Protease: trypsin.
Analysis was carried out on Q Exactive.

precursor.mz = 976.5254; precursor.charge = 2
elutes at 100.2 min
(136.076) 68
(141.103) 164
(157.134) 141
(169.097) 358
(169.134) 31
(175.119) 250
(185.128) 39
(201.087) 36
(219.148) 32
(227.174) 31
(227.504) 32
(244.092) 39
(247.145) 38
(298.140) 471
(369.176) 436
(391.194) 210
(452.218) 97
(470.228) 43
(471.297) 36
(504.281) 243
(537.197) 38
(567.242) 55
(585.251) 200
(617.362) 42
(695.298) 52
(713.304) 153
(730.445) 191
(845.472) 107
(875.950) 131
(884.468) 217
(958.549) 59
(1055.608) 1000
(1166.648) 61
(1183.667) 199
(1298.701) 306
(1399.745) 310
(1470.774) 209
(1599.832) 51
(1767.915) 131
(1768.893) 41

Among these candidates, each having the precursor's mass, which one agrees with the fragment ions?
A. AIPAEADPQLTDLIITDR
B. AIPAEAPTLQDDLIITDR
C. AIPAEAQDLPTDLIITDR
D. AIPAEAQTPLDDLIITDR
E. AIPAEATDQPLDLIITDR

Option E: AIPAEATDQPLDLIITDR. Counting the matched b and y ions gives 12 for A, 12 for B, 12 for C, 12 for D and 16 for E.

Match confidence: 99%
Identified fragments: 141.103 -> internal PA-CO, 157.134 -> a2, 169.097 -> internal PA, 175.119 -> y1, 185.128 -> b2, 201.087 -> internal AE, 227.174 -> internal LI, 244.092 -> internal DQ, 298.140 -> internal PAE, 369.176 -> internal PAEA, 391.194 -> y3, 470.228 -> internal PAEAT, 504.281 -> y4, 585.251 -> internal PAEATD, 617.362 -> y5, 730.445 -> y6, 845.472 -> y7, 875.950 -> y16-NH3²⁺, 884.468 -> y16²⁺, 958.549 -> y8, 1055.608 -> y9, 1166.648 -> y10-NH3, 1183.667 -> y10, 1298.701 -> y11, 1399.745 -> y12, 1470.774 -> y13, 1599.832 -> y14, 1767.915 -> y16